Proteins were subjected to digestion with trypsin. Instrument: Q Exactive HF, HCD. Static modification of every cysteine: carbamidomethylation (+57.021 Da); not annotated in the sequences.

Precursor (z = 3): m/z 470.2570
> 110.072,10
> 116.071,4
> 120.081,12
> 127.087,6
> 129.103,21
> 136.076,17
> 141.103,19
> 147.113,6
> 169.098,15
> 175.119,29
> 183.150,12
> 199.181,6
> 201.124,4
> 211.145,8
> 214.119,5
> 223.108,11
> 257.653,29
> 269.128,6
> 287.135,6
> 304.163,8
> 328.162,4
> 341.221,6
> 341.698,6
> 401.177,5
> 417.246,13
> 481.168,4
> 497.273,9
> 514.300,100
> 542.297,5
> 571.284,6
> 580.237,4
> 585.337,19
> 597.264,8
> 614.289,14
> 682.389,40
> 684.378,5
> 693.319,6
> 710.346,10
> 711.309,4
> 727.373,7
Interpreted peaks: -
Ranked matches: no peptide assigned